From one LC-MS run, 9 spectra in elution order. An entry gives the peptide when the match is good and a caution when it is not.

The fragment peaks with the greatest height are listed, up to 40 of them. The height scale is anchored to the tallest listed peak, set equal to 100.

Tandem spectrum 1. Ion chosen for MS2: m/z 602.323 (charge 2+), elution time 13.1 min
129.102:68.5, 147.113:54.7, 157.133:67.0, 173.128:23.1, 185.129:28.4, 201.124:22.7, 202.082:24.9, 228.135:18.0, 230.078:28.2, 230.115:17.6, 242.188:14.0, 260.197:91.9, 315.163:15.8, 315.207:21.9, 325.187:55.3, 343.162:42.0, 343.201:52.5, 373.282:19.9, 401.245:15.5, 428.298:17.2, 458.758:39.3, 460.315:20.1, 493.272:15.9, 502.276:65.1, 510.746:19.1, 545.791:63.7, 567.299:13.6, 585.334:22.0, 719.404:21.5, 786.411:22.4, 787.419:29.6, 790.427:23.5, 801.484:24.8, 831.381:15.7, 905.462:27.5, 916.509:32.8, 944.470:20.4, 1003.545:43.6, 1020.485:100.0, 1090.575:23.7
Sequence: unidentified

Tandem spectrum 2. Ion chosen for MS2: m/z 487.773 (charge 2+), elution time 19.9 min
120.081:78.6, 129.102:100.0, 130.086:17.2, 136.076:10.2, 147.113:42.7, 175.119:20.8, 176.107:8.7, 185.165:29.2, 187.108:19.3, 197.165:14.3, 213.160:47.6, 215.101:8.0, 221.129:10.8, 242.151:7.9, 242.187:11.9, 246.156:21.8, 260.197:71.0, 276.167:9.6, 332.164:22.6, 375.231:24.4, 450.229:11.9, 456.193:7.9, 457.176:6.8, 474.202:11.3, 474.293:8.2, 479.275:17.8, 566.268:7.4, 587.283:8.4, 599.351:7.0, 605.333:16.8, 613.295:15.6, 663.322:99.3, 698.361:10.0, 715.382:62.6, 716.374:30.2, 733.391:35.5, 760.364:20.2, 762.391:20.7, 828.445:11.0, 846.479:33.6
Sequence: VLVPNYNR (moderate)
Fragment ions: imm Y = 136.08 | y1 = 175.12 | a2 = 185.17 | b2 = 213.16 | y5²⁺ = 332.16 | y4 = 566.27 | y5 = 663.32 | y6 = 762.39

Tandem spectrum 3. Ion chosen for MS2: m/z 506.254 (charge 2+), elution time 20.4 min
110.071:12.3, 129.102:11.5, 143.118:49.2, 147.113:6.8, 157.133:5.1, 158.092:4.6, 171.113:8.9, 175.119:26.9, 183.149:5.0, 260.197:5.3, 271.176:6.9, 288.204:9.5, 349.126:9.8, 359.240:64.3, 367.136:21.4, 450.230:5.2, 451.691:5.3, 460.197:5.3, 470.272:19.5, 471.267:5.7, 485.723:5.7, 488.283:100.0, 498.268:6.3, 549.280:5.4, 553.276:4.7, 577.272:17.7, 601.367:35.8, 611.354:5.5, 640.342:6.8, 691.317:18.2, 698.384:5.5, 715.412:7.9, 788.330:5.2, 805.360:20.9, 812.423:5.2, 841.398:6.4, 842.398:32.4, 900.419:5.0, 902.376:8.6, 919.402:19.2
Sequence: GISDSYEIK (moderate)
Fragment ions: y1-H2O = 129.10 | a2 = 143.12 | y1 = 147.11 | b2 = 171.11 | y2 = 260.20 | y7 = 841.40

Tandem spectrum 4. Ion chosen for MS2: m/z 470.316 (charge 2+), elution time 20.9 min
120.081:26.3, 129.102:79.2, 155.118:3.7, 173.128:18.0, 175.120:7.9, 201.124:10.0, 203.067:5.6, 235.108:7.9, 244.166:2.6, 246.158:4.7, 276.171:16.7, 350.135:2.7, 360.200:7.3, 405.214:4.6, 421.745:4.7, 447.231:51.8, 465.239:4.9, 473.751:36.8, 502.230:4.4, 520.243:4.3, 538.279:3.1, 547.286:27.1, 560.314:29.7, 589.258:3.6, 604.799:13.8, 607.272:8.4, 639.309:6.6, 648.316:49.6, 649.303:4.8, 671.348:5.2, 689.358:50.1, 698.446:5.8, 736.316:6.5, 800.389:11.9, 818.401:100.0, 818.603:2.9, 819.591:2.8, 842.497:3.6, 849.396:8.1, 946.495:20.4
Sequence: LKIVEPLK (low)
Fragment ions: y1-H2O = 129.10 | y6 = 698.45
Apparently also in the isolation window: LSDFKEEISNAR, charge 3, m/z 470.24; its peaks: y1 = 175.12 | b2 = 201.12 | y2 = 246.16 | y3 = 360.20 | y4 = 447.23 | y5 = 560.31 | y6 = 689.36 | y7 = 818.40 | b7 = 849.40 | y8 = 946.50

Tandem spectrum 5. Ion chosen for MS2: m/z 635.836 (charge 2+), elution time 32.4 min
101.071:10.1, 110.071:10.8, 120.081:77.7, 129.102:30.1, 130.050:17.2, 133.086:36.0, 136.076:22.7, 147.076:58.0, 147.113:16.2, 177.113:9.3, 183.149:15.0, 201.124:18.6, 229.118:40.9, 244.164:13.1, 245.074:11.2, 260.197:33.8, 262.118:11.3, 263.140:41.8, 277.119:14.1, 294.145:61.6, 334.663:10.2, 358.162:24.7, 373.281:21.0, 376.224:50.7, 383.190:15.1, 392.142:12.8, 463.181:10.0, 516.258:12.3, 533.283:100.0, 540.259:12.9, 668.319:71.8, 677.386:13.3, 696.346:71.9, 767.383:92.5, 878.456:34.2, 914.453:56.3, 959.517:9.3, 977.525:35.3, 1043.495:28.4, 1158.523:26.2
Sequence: no peptide assigned
A peptide near this m/z would explain some peaks: LDEFAYPNFR, charge 2, m/z 636.31; its peaks: b2 = 229.12 | b3 = 358.16 | y4 = 533.28 | y5 = 696.35 | y6 = 767.38 | y7 = 914.45 | y8 = 1043.50 | y9 = 1158.52

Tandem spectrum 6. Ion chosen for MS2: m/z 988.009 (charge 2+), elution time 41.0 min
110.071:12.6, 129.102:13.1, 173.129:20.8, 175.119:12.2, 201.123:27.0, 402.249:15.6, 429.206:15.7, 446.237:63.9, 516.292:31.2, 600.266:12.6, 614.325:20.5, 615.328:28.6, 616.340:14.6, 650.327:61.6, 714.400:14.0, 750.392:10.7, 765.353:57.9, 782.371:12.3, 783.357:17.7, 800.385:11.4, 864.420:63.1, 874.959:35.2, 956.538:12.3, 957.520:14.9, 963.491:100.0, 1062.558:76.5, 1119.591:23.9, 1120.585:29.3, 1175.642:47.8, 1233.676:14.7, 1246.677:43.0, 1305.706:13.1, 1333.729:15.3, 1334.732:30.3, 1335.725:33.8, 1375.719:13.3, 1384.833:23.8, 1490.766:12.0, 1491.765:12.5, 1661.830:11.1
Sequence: GLNAQWTNGGLIYAPPFR (low)
Fragment ions: y1 = 175.12 | y4 = 516.29 | y6 = 750.39 | y12 = 1305.71 | y13 = 1491.77

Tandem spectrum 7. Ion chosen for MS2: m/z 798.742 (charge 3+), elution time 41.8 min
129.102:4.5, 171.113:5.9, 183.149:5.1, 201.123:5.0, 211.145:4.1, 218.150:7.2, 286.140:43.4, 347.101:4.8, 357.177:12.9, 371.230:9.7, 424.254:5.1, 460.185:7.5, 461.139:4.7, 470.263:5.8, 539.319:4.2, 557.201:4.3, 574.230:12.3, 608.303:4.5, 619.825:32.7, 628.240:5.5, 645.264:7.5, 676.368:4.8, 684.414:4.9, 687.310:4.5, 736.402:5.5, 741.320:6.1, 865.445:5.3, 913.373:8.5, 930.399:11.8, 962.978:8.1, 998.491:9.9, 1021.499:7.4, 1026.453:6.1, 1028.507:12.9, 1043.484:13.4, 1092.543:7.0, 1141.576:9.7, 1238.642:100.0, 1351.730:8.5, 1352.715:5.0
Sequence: unidentified

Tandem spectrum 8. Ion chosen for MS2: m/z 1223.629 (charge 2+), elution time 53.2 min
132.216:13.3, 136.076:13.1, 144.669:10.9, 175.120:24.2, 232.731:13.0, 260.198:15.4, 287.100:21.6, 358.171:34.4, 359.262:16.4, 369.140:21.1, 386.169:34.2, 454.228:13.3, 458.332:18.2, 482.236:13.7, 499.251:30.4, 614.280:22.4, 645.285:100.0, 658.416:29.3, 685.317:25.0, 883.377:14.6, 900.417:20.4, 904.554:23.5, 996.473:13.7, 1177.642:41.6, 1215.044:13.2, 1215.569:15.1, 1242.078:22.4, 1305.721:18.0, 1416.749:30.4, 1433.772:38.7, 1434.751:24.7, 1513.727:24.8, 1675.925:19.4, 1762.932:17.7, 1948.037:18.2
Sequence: not identified

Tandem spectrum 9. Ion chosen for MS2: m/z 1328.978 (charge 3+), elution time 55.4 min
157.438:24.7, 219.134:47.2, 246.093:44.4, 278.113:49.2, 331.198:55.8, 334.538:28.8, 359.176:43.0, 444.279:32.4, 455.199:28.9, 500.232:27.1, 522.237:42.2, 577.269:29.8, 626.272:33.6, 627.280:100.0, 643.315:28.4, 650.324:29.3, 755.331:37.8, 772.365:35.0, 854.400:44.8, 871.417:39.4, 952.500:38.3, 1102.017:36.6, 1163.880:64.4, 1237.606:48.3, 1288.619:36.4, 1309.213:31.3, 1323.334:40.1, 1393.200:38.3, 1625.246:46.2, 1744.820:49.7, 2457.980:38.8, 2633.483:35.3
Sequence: unassigned

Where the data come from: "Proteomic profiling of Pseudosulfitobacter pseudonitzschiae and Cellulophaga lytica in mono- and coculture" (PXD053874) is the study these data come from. Species in the dataset: Cellulophaga lytica and Pseudosulfitobacter pseudonitzschiae. Conditions of this sample: material: cells from agar colonies; medium: RMAR agar (1.2% agar). Proteins were cut into peptides with trypsin. Fragment spectra were generated by HCD and measured on Orbitrap Exploris 480.